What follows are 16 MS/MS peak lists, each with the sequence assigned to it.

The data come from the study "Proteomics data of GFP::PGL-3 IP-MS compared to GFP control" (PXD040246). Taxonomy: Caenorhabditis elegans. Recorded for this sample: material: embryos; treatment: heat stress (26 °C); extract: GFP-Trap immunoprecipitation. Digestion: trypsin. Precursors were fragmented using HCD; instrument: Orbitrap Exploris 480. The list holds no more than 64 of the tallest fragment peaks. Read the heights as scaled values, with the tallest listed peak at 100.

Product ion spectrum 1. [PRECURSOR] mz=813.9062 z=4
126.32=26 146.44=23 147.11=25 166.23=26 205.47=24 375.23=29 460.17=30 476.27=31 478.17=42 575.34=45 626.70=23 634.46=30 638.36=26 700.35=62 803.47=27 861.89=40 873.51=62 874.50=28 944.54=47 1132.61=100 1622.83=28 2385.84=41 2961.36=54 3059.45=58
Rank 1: SSSSEPSATAKQTTTSNGPTTVSTAAQVVTVEK (prob. 90%)
Formula: C133H226N38O56
Fragment matches:
y1+: 147.11
y3+: 375.23
b5-H2O+: 460.17
y4+: 476.27
b5+: 478.17
y5+: 575.34
b18++: 861.89
y8+: 873.51
y9+: 944.54
y11+: 1132.61

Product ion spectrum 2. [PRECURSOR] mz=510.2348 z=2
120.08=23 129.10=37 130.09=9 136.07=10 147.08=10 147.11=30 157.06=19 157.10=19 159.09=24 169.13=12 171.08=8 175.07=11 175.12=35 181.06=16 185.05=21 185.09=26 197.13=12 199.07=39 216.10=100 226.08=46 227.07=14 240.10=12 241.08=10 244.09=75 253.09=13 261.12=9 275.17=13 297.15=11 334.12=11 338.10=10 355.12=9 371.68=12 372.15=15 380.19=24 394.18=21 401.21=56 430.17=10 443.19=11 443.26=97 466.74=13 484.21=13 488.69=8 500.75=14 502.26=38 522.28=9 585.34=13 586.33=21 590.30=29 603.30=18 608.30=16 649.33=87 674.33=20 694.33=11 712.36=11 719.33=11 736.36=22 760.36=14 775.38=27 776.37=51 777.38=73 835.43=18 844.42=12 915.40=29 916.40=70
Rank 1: NEWM(ox)PAQK (prob. 99%)
Formula: C44H66N12O14S
Fragment matches:
y1-H2O+: 129.10
y1-NH3+: 130.09
y1+: 147.11
immonium W: 159.09
a2+: 216.10
b2-H2O+: 226.08
b2-NH3+: 227.07
b2+: 244.09
y2+: 275.17
internal PAQ: 297.15
b3+: 430.17
y4+: 443.26
y5+: 590.30
y6+: 776.37

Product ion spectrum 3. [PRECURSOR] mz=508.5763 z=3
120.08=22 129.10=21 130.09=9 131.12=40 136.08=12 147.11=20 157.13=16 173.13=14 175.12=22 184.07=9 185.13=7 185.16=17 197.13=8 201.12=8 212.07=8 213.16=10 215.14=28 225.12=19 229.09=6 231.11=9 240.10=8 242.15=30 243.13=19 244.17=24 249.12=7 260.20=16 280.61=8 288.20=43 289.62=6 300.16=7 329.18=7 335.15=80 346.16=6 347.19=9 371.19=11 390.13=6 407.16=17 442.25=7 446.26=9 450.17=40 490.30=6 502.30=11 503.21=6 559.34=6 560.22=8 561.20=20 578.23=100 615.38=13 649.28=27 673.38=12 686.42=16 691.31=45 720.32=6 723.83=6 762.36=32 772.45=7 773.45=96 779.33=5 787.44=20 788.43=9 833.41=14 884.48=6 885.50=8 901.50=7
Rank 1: LEQYDLAIQDC(cam)R (prob. 99%)
Formula: C64H102N18O23S
Fragment matches:
immonium Y: 136.08
internal LA-CO: 157.13
y1+: 175.12
internal LA: 185.13
a2+: 215.14
b2-H2O+: 225.12
internal IQ: 242.15
b2+: 243.13
y4-H2O++: 280.61
y4++: 289.62
internal DLA: 300.16
y2+: 335.15
y5++: 346.16
b3+: 371.19
internal QYD: 407.16
y3+: 450.17
y4-H2O+: 560.22
y4-NH3+: 561.20
y4+: 578.23
b5+: 649.28
y5+: 691.31
b6+: 762.36
b7+: 833.41

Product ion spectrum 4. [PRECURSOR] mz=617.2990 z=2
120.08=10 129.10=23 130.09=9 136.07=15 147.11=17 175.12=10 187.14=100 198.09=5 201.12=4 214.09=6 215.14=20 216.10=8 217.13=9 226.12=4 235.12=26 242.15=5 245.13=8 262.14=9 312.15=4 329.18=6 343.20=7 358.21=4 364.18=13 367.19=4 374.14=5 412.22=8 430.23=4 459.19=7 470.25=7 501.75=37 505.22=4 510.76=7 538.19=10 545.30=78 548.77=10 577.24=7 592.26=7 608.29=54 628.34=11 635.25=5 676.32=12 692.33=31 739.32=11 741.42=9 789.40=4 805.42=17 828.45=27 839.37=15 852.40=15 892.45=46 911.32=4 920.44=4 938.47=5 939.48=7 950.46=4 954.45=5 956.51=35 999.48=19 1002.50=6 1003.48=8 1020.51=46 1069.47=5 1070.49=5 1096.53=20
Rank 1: HPFLFSGGEDK (prob. 99%)
Formula: C57H80N14O17
Fragment matches:
immonium F: 120.08
y1-H2O+: 129.10
y1-NH3+: 130.09
y1+: 147.11
b2+: 235.12
y2+: 262.14
internal PFL: 358.21
b3-H2O+: 364.18
y5+: 505.22
y10++: 548.77
y6+: 592.26
precursor-H2O++: 608.29
y7+: 739.32
y8+: 852.40
b9-H2O+: 954.45
y9+: 999.48
b10-H2O+: 1069.47
y10+: 1096.53

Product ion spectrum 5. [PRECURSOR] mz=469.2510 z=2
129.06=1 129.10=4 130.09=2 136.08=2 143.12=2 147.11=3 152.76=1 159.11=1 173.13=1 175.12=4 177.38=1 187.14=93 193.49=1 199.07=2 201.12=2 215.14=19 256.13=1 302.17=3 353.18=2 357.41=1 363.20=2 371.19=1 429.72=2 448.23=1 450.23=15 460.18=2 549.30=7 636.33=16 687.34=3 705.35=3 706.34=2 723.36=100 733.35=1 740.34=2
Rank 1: TLSSVSSTR (prob. 99%)
Formula: C37H68N12O16
Fragment matches:
internal LS-CO: 173.13
y1+: 175.12
a2+: 187.14
internal LS: 201.12
b2+: 215.14
b3+: 302.17
y7-H2O++: 353.18
y3+: 363.20
b4-H2O+: 371.19
y4+: 450.23
y5+: 549.30
y6+: 636.33
y7-H2O+: 705.35
y7-NH3+: 706.34
y7+: 723.36

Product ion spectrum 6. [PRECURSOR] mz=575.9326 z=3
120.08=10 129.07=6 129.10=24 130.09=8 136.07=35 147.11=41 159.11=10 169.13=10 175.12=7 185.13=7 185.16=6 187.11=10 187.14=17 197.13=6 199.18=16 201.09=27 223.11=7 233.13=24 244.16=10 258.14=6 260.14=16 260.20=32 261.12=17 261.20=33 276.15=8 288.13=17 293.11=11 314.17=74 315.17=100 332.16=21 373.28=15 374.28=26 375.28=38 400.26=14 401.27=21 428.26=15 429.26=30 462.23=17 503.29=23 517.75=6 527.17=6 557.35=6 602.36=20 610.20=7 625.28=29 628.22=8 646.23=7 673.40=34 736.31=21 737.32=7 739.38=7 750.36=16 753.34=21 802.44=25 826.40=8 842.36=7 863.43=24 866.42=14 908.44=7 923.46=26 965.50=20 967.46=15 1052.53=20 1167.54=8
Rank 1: EDGNETITIQGYEEK (prob. 99%)
Formula: C72H112N18O31
Fragment matches:
y1-H2O+: 129.10
y1-NH3+: 130.09
immonium Y: 136.07
y1+: 147.11
y2-H2O+: 258.14
y2+: 276.15
b5-H2O+: 527.17
y5+: 625.28
b6-H2O+: 628.22
b6+: 646.23
y6-NH3+: 736.31
y6+: 753.34
b8-H2O+: 842.36
y7+: 866.42
y8+: 967.46

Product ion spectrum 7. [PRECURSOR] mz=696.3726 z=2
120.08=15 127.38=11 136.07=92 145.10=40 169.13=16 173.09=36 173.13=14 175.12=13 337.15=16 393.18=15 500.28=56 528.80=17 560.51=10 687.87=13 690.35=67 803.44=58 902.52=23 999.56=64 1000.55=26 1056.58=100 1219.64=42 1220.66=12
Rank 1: TAYGPVIC(cam)ELLR (prob. 99%)
Formula: C62H102N16O18S
Fragment matches:
immonium Y: 136.07
a2+: 145.10
b2+: 173.09
y1+: 175.12
b4+: 393.18
y8++: 500.28
y9++: 528.80
precursor-NH3++: 687.87
y5+: 690.35
y6+: 803.44
y7+: 902.52
y8+: 999.56
y9+: 1056.58
y10+: 1219.64

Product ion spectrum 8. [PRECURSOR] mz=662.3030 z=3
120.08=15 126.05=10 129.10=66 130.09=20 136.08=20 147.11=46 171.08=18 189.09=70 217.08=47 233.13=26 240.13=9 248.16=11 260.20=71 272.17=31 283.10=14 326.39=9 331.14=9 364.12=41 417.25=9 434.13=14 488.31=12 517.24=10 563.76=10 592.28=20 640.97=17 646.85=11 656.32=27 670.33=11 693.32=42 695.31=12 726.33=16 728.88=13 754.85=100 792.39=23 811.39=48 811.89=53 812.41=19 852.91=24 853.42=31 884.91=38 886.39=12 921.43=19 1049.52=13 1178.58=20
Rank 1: SEM(ox)IGC(cam)IEKEVTGC(cam)DLK (prob. 99%)
Formula: C80H137N21O31S3
Fragment matches:
y1-H2O+: 129.10
y1-NH3+: 130.09
y1+: 147.11
a2+: 189.09
b2+: 217.08
y2+: 260.20
internal IGC(cam): 331.14
b3+: 364.12
internal TGC(cam)D: 434.13
y4-H2O+: 517.24
y5+: 592.28
precursor-CH4SO+++: 640.97
y6+: 693.32
y12++: 726.33
y13++: 754.85
y7+: 792.39
y14++: 811.39
y14++ isotope: 811.89
y15++: 884.91
y8+: 921.43
y9+: 1049.52
y10+: 1178.58

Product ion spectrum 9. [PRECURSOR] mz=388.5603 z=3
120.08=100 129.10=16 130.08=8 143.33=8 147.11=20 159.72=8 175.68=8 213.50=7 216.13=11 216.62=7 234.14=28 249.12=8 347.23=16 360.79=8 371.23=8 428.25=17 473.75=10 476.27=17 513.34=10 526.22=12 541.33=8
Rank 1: KLADLFELSK (prob. 99%)
Formula: C54H90N12O16
Fragment matches:
immonium F: 120.08
y1-H2O+: 129.10
y1-NH3+: 130.08
y1+: 147.11
y2-H2O+: 216.13
y2+: 234.14
y3+: 347.23
b4+: 428.25
y4+: 476.27
b5+: 541.33

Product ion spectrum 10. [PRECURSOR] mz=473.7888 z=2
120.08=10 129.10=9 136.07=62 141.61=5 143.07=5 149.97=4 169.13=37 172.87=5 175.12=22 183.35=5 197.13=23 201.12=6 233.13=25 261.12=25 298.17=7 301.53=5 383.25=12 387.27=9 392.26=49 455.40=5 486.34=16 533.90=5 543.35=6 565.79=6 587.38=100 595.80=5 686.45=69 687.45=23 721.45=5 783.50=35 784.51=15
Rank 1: YPVTVLVR (prob. 99%)
Formula: C45H75N11O11
Fragment matches:
immonium Y: 136.07
internal PV-CO: 169.13
y1+: 175.12
internal PV: 197.13
internal VT: 201.12
a2+: 233.13
b2+: 261.12
internal PVT: 298.17
y7-H2O++: 383.25
y3+: 387.27
y7++: 392.26
y4+: 486.34
y5+: 587.38
y6+: 686.45
y7+: 783.50

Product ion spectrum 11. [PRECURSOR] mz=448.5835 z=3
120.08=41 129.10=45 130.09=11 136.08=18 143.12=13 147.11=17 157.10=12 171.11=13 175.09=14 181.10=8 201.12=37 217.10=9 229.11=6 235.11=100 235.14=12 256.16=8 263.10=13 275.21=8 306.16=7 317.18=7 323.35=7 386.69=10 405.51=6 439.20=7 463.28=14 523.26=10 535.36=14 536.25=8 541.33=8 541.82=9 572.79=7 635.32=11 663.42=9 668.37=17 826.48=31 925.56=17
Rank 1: DFGVVYQFLKK (prob. 99%)
Formula: C66H98N14O16
Fragment matches:
immonium F: 120.08
y1-H2O+: 129.10
y1-NH3+: 130.09
immonium Y: 136.08
y1+: 147.11
internal GV: 157.10
a2+: 235.11
internal GVV: 256.16
b2+: 263.10
y2+: 275.21
internal YQF: 439.20
y7++: 463.28
y4+: 535.36
y9++: 541.33
y9++ isotope: 541.82
y5+: 663.42
y6+: 826.48
y7+: 925.56

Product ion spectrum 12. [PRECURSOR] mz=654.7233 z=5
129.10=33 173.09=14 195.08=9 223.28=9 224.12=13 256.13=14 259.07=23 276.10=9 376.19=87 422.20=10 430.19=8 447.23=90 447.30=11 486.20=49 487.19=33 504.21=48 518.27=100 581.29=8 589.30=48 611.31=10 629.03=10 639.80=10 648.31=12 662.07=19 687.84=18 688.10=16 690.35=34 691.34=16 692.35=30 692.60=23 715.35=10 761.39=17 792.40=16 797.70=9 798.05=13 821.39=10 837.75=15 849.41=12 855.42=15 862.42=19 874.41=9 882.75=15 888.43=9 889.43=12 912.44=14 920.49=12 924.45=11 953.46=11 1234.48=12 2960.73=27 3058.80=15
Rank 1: QM(ox)LDPRPNNNVKPADDKAQSATTATAAAGGSR (prob. 90%)
Formula: C132H221N45O50S
Fragment matches:
internal AT: 173.09
y5++: 224.12
b2-NH3+: 259.07
b2+: 276.10
y4+: 376.19
y5+: 447.23
b4-H2O+: 486.20
b4+: 504.21
y6+: 518.27
y7+: 589.30
b11-NH3++: 639.80
b11++: 648.31
y8+: 690.35
y9+: 761.39

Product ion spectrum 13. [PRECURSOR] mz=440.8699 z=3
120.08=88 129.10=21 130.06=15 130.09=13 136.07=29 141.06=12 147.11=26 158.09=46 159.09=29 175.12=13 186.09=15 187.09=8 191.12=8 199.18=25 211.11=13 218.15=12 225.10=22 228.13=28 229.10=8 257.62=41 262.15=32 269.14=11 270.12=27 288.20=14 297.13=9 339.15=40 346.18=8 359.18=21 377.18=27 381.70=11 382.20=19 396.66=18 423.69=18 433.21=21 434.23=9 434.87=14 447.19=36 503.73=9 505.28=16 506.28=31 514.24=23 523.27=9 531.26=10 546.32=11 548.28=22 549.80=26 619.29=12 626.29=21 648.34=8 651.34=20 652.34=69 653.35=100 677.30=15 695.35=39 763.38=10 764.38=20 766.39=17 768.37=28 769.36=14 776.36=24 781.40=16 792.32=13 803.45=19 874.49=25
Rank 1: QWLTDYHDSR (prob. 99%)
Formula: C58H81N17O19
Fragment matches:
immonium Y: 136.07
y1-NH3+: 158.09
immonium W: 159.09
y1+: 175.12
y4++: 257.62
y2+: 262.15
b2-H2O+: 297.13
y5++: 339.15
y3+: 377.18
y6++: 396.66
precursor-H2O+++: 434.87
y7++: 447.19
y8++: 503.73
y4+: 514.24
b5-H2O+: 626.29
y5+: 677.30
y6+: 792.32

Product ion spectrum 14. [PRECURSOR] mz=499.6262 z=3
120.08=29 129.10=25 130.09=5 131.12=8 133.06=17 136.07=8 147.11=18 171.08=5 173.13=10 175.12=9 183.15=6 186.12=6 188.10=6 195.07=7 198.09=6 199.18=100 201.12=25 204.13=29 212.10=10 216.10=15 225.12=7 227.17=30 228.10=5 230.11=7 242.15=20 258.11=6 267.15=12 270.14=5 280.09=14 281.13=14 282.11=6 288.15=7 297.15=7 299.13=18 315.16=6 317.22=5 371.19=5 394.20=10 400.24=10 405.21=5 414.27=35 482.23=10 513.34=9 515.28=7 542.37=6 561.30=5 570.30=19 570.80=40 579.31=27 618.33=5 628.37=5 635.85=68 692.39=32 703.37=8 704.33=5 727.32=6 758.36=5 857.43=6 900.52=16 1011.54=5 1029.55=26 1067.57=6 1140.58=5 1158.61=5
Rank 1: ILIQEGSKDVPIGK (prob. 99%)
Formula: C67H117N17O21
Fragment matches:
y1-H2O+: 129.10
y1-NH3+: 130.09
y1+: 147.11
y2-H2O+: 186.12
a2+: 199.18
y2+: 204.13
b2+: 227.17
internal QE-CO: 230.11
internal IQ: 242.15
internal QE: 258.11
y3+: 317.22
internal IQE: 371.19
y4+: 414.27
y5+: 513.34
y10++: 515.28
y11-H2O++: 570.30
y11-NH3++: 570.80
y11++: 579.31
y6+: 628.37
y12++: 635.85
y13++: 692.39
y9+: 900.52
y10-H2O+: 1011.54
y10+: 1029.55
y11-NH3+: 1140.58

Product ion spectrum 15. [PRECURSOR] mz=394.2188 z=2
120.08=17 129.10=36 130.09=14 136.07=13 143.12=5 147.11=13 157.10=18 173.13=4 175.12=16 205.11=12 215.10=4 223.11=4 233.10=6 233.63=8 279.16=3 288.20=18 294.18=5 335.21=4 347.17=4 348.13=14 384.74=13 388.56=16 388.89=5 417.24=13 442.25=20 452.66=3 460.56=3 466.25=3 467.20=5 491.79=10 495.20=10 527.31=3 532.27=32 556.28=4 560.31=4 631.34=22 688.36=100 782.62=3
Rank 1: VGVDEIR (prob. 99%)
Formula: C33H58N10O12
Fragment matches:
a2+: 129.10
b2+: 157.10
y1+: 175.12
internal VD: 215.10
y2+: 288.20
y3+: 417.24
y4+: 532.27
y5+: 631.34
y6+: 688.36

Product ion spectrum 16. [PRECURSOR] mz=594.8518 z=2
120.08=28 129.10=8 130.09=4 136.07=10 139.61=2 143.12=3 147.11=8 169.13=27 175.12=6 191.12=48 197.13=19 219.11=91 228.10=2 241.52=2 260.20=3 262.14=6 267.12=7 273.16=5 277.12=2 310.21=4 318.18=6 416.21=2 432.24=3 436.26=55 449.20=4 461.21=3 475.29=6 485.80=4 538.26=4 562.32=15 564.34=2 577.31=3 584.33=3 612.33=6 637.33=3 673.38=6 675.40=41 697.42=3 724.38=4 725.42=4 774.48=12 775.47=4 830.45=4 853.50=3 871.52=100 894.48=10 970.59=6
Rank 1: AFVPVLSGSALK (prob. 99%)
Formula: C56H93N13O15
Fragment matches:
immonium F: 120.08
y1-H2O+: 129.10
y1-NH3+: 130.09
y1+: 147.11
internal VP-CO: 169.13
a2+: 191.12
internal VP: 197.13
b2+: 219.11
y2+: 260.20
internal PVL: 310.21
b3+: 318.18
y9++: 436.26
y5+: 475.29
y10++: 485.80
y6+: 562.32
y7+: 675.40
y9+: 871.52
y10+: 970.59